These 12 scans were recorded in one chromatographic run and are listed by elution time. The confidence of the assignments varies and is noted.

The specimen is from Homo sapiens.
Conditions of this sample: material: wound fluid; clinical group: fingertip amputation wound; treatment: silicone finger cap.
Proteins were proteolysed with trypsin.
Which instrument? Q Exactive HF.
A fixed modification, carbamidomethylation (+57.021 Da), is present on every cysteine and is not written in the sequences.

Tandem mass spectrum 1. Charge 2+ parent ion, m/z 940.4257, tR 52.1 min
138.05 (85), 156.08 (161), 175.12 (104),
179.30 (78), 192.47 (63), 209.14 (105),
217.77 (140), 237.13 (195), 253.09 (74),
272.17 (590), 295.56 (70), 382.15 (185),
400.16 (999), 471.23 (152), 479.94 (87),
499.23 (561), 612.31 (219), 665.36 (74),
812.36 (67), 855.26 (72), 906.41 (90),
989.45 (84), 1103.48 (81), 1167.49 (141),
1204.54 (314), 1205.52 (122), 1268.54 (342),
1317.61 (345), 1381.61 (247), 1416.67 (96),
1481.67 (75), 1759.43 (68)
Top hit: FDHVITNM(ox)NNNYEPR (99%)
Protein match: Complement C1q subcomponent subunit B (C1QB, P02746); Protein's organism: Homo sapiens; Measured neutral mass: 1878.837 Da
Fragment assignments: 175.12 y1 | 209.14 internal HV-28 | 237.13 internal HV | 253.09 internal DH | 272.17 y2 | 382.15 b3-18 | 400.16 b3 | 471.23 a4 | 499.23 b4 | 612.31 b5 | 906.41 y7 | 989.45 y8-64 | 1103.48 y9-64 | 1167.49 y9 | 1268.54 y10 | 1317.61 y11-64 | 1381.61 y11

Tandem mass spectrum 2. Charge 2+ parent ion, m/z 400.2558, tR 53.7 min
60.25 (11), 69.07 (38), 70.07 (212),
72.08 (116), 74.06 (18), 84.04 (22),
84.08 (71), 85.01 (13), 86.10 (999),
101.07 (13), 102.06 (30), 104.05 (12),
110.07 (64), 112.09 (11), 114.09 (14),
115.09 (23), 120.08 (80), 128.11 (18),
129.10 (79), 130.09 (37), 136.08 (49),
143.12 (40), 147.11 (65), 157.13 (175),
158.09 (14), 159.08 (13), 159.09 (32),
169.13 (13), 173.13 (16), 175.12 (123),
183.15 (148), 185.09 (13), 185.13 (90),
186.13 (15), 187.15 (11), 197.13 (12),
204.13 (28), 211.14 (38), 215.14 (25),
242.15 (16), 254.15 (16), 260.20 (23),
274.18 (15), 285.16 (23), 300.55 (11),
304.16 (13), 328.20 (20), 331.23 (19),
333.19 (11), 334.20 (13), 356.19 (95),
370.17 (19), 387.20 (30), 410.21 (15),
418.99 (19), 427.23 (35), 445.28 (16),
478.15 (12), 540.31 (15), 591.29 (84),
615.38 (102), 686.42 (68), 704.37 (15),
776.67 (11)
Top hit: IAQNIIK (98%)
Protein match: Nuclear receptor ROR-beta (RORB, Q92753); Protein's organism: Homo sapiens; Measured neutral mass: 798.497 Da
Fragment assignments: 84.04 immonium Q-17 | 84.08 immonium K-17 | 86.10 immonium L/I | 101.07 immonium Q | 129.10 y1-18 | 130.09 y1-17 | 147.11 y1 | 157.13 a2 | 185.13 b2 | 260.20 y2 | 356.19 internal QNI | 410.21 b4-17 | 427.23 b4 | 540.31 b5 | 615.38 y5 | 686.42 y6

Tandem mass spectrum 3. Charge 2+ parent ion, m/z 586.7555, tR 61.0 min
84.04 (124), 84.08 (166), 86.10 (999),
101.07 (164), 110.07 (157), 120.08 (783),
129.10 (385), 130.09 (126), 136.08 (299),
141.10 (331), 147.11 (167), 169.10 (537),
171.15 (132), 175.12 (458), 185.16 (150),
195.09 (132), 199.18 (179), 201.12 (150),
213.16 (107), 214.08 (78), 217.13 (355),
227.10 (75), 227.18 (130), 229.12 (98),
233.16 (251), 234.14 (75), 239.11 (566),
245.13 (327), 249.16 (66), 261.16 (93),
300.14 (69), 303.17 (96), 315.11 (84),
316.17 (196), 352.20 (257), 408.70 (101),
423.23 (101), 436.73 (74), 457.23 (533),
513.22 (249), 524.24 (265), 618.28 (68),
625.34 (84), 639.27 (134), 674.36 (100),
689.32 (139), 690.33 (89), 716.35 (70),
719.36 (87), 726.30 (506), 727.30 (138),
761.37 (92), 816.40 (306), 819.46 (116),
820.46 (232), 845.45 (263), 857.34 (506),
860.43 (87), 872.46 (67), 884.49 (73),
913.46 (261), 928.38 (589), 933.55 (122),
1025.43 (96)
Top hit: FPAMSDAYDR (99%)
Protein match: Purine nucleoside phosphorylase (PNP, P00491); Protein's organism: Homo sapiens; Measured neutral mass: 1171.496 Da
Fragment assignments: 120.08 immonium F | 136.08 immonium Y | 175.12 y1 | 217.13 a2 | 245.13 b2 | 300.14 internal PAM | 316.17 b3 | 513.22 y9^2+ | 524.24 y4 | 639.27 y5 | 726.30 y6 | 857.34 y7 | 928.38 y8 | 1025.43 y9

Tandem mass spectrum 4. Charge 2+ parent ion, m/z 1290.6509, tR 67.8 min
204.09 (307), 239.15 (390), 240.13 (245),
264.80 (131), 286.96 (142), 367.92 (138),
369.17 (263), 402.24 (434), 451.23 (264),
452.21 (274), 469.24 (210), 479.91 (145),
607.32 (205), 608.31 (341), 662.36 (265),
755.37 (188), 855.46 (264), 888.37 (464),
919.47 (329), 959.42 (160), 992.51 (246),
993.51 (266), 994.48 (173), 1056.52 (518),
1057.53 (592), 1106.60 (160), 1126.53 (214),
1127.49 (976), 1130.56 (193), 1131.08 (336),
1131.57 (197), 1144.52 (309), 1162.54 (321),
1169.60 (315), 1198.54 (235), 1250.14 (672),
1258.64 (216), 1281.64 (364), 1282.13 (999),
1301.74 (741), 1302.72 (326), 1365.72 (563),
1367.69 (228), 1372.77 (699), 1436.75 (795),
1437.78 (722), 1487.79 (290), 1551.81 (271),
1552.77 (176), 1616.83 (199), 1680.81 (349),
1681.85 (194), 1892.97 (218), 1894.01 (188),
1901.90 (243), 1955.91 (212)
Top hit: QKPDGVFQEDAPVIHQEM(ox)IGGLR (90%)
Protein match: Complement C3 (C3, P01024); Protein's organism: Homo sapiens; Measured neutral mass: 2579.287 Da
Fragment assignments: 239.15 b2-18 | 240.13 b2-17 | 369.17 internal PDGV | 402.24 y4 | 451.23 b4-18 | 452.21 b4-17 | 469.24 b4 | 607.32 b6-18 | 608.31 b6-17 | 662.36 y6 | 755.37 b7-17 | 855.46 y8-64 | 919.47 y8 | 1056.52 y9 | 1057.53 y9 M+1 | 1126.53 b10-18 | 1127.49 b10-17 | 1130.56 y21-64^2+ | 1144.52 b10 | 1162.54 y21^2+ | 1169.60 y10 | 1198.54 b11-17 | 1258.64 precursor-64^2+ | 1281.64 precursor-18^2+ | 1282.13 precursor-17^2+ | 1365.72 y12 | 1372.77 y13-64 | 1436.75 y13 | 1487.79 y14-64 | 1551.81 y14 | 1616.83 y15-64 | 1680.81 y15 | 1901.90 b17-17

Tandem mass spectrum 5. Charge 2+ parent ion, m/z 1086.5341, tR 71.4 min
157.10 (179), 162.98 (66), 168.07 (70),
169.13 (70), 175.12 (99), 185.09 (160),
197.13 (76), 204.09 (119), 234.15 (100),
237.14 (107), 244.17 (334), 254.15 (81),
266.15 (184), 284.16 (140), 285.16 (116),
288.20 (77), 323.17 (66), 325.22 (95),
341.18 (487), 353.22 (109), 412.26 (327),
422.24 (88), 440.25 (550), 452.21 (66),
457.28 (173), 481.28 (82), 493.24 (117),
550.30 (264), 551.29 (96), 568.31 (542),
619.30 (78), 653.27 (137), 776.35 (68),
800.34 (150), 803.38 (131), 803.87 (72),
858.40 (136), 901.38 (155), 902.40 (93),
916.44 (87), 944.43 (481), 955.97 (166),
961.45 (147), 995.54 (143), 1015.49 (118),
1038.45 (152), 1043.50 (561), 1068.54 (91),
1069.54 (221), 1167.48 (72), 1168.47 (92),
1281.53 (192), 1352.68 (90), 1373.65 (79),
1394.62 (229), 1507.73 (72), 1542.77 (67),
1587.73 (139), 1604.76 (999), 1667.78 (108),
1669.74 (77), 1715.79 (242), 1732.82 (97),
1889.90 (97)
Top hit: SPVGVQPILNEHTFCAGMSK (99%)
Protein match: Haptoglobin (HP, P00738); Protein's organism: Homo sapiens; Measured neutral mass: 2171.054 Da
Fragment assignments: 157.10 a2 | 169.13 internal PV-28 | 185.09 b2 | 197.13 internal PV | 234.15 y2 | 254.15 internal PVG | 266.15 b3-18 | 284.16 b3 | 323.17 b4-18 | 341.18 b4 | 353.22 internal PVGV | 412.26 a5 | 422.24 b5-18 | 440.25 b5 | 493.24 y5 | 550.30 b6-18 | 551.29 b6-17 | 568.31 b6 | 653.27 y6 | 800.34 y7 | 858.40 y15-17^2+ | 901.38 y8 | 916.44 y16^2+ | 961.45 b18-17^2+ | 1038.45 y9 | 1167.48 y10 | 1281.53 y11 | 1394.62 y12 | 1587.73 y14-17 | 1604.76 y14 | 1715.79 y15-17 | 1732.82 y15

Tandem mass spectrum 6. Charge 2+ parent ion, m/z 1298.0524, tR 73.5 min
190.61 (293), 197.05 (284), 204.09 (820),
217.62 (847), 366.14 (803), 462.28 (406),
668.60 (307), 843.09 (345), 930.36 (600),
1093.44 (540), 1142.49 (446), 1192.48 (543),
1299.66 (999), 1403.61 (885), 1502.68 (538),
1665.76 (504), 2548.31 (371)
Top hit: YYSSEYHYVGGFYGGCNEALMK (60%); other (40%)
Measured neutral mass: 2594.090 Da
Fragment assignments: 462.28 y4 | 930.36 b7 | 1093.44 b8 | 1142.49 y10 | 1192.48 b9 | 1403.61 y13 | 1502.68 y14 | 1665.76 y15

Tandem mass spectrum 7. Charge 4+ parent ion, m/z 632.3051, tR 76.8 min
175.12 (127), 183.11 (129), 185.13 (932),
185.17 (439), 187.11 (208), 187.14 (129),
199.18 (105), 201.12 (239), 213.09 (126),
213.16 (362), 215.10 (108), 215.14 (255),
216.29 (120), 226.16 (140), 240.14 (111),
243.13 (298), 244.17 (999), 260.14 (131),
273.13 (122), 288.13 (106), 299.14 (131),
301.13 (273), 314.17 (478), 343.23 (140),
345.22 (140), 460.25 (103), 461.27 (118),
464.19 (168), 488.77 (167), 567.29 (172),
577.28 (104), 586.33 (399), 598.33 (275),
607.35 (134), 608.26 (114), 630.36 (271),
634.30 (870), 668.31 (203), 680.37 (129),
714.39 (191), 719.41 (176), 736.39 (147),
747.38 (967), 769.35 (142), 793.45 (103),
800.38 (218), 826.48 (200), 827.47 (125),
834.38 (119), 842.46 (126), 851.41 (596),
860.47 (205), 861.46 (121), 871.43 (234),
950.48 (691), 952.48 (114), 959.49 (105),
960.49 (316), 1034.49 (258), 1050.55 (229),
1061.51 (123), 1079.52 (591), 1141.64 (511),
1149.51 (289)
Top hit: HYYIGIIETTWDYASDHGEKK (99%)
Protein match: Ceruloplasmin (CP, P00450); Protein's organism: Homo sapiens; Measured neutral mass: 2525.191 Da
Fragment assignments: 273.13 a2 | 301.13 b2 | 461.27 y4 | 464.19 b3 | 577.28 b4 | 598.33 y5 | 634.30 b5 | 668.31 y11^2+ | 747.38 b6 | 769.35 y13^2+ | 800.38 y7 | 842.46 b7-18 | 860.47 b7 | 871.43 y8 | 1034.49 y9 | 1149.51 y10

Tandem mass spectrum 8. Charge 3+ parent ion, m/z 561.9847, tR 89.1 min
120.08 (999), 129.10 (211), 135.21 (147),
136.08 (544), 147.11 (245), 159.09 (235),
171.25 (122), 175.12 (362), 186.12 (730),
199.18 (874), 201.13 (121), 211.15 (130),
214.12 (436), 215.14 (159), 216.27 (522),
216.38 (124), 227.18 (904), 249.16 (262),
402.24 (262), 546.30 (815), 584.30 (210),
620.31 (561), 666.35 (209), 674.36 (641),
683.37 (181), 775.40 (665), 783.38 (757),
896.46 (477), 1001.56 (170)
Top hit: NVAGEIVLITGAGSGLGR (90%)
Protein match: Epidermal retinol dehydrogenase 2 (SDR16C5, Q8N3Y7); Protein's organism: Homo sapiens; Measured neutral mass: 1682.932 Da
Fragment assignments: 175.12 y1 | 186.12 a2 | 214.12 b2 | 402.24 y4 | 546.30 y6 | 584.30 b6 | 666.35 b7-17 | 674.36 y8 | 683.37 b7 | 775.40 y9 | 1001.56 y11

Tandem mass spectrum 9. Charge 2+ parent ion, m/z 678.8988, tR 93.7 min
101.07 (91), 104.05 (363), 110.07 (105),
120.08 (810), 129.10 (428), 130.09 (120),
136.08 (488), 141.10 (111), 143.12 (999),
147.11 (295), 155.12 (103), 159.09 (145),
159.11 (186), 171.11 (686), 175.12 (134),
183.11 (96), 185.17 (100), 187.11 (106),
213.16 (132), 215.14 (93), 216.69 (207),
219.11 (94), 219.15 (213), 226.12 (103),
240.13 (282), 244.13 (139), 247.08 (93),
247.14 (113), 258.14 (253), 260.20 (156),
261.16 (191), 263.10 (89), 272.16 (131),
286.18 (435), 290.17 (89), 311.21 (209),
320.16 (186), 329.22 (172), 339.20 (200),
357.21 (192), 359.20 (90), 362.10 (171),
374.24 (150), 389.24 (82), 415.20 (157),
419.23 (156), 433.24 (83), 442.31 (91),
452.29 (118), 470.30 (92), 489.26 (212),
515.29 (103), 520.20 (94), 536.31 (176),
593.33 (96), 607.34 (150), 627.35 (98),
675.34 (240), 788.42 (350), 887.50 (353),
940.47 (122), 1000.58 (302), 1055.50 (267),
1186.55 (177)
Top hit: LGSVLVLWDINK (99%)
Protein match: Epidermal retinol dehydrogenase 2 (SDR16C5, Q8N3Y7); Protein's organism: Homo sapiens; Measured neutral mass: 1355.783 Da
Fragment assignments: 129.10 y1-18 | 130.09 y1-17 | 143.12 a2 | 147.11 y1 | 159.09 immonium W | 159.11 internal SV-28 | 171.11 b2 | 185.17 internal VL-28 | 187.11 internal SV | 213.16 internal VL | 240.13 b3-18 | 244.13 y2-17 | 258.14 b3 | 261.16 y2 | 329.22 a4 | 339.20 b4-18 | 357.21 b4 | 374.24 y3 | 415.20 internal LWD | 452.29 b5-18 | 470.30 b5 | 489.26 y4 | 675.34 y5 | 788.42 y6 | 887.50 y7 | 1000.58 y8

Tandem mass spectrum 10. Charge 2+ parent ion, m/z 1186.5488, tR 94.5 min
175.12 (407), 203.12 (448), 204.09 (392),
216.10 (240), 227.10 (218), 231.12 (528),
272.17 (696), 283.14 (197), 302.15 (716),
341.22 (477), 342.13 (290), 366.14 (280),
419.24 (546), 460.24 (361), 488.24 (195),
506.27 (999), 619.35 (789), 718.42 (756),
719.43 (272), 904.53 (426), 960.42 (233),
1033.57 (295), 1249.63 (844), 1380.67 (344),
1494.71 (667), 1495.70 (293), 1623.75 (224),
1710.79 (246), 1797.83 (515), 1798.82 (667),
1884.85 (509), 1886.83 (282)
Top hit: MVAWSSSENMSEESVVLSFPR (99%)
Protein match: Serpin B12 (SERPINB12, Q96P63); Protein's organism: Homo sapiens; Measured neutral mass: 2371.083 Da
Fragment assignments: 175.12 y1 | 203.12 a2 | 231.12 b2 | 272.17 y2 | 302.15 b3 | 419.24 y3 | 460.24 a4 | 488.24 b4 | 506.27 y4 | 619.35 y5 | 718.42 y6 | 904.53 y8 | 1033.57 y9 | 1249.63 y11 | 1380.67 y12 | 1494.71 y13 | 1623.75 y14 | 1710.79 y15 | 1797.83 y16 | 1798.82 y16 M+1 | 1884.85 y17

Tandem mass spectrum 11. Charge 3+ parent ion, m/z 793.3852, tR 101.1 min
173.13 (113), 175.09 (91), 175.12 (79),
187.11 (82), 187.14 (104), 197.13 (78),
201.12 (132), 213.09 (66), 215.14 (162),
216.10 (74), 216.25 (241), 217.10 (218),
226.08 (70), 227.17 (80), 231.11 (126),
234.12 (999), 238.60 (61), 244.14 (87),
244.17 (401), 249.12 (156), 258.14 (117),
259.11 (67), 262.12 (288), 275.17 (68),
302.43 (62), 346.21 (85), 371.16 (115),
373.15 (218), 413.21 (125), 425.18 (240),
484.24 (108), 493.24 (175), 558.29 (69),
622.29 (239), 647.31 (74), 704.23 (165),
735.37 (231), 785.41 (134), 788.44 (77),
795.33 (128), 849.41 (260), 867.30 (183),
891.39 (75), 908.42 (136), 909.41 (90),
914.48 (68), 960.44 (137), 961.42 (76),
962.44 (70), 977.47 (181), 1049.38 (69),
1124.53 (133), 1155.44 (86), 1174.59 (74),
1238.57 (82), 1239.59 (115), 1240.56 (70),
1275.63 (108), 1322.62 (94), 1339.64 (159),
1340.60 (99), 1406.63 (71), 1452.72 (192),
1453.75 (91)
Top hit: NFYSAETILTNFQNLEM(ox)AQK (99%)
Protein match: Serpin A12 (SERPINA12, Q8IW75); Protein's organism: Homo sapiens; Measured neutral mass: 2377.134 Da
Fragment assignments: 187.14 internal TI-28 | 197.13 internal TI-18 | 215.14 internal TI | 216.10 internal TN | 227.17 internal IL | 234.12 a2 | 258.14 y2-17 | 262.12 b2 | 275.17 y2 | 346.21 y3 | 425.18 b3 | 493.24 y4 | 622.29 y5 | 735.37 y6 | 785.41 y7-64 | 795.33 b7-18 | 849.41 y7 | 908.42 b8-18 | 909.41 b8-17 | 960.44 y8-17 | 977.47 y8 | 1124.53 y9 | 1238.57 y10 | 1275.63 y11-64 | 1322.62 y11-17 | 1339.64 y11 | 1452.72 y12

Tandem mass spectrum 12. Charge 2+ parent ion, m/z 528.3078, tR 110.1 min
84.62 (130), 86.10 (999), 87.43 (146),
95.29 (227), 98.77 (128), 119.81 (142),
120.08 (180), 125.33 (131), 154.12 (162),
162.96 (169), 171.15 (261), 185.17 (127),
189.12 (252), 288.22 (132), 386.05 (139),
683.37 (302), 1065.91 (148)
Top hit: QLVAAGVLDVA (60%); other (40%)
Measured neutral mass: 1054.601 Da
Fragment assignments: 86.10 immonium L/I | 189.12 y2